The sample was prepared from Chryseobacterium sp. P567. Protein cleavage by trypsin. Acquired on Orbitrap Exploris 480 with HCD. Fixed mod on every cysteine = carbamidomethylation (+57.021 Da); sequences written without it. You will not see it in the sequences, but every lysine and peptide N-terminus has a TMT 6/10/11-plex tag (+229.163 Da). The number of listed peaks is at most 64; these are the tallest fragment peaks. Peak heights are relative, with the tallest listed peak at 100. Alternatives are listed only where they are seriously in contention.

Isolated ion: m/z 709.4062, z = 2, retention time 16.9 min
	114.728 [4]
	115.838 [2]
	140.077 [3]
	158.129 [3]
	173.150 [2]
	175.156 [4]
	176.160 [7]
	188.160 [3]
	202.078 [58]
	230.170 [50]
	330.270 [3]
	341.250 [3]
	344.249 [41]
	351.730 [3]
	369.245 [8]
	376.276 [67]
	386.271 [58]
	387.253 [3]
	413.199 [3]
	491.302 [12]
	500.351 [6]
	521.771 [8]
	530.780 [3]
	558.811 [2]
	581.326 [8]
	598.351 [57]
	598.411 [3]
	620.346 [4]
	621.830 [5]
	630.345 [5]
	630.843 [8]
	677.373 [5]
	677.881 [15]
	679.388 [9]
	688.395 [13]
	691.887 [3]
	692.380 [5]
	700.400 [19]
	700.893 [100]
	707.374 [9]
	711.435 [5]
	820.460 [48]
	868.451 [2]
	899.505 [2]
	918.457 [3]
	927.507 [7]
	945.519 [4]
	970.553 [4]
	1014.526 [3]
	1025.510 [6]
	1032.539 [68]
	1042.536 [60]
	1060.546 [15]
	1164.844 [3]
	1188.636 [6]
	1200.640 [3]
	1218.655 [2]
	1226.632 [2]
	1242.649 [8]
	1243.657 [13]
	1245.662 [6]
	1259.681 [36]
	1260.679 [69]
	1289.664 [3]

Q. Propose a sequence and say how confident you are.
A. RPDLSEDK (confidence 0.99)

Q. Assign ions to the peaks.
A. [(700.89, "prec-NH3 2+"), (1032.54, "y(7)"), (376.28, "y(1)"), (1042.54, "b(7)"), (386.27, "b(1)"), (598.35, "b(3)"), (230.17, "whole tag"), (820.46, "y(5)"), (700.40, "prec-H2O 2+"), (491.30, "y(2)"), (707.37, "y(4)"), (581.33, "b(3)-NH3"), (521.77, "b(7) 2+"), (927.51, "b(6)"), (1025.51, "b(7)-NH3"), (711.44, "b(4)"), (620.35, "y(3)"), (918.46, "y(6)-NH3"), (1014.53, "y(7)-H2O"), (413.20, "int(PDLS)")]

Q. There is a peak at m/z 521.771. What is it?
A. The peak at m/z 521.771 is the ion b(7) 2+, which here means the first 7 residues (RPDLSED), charge 2+.

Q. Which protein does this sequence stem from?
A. PorT family protein (EU348_10865, A0A411DMR1, Chryseobacterium indologenes), residues 176 to 183.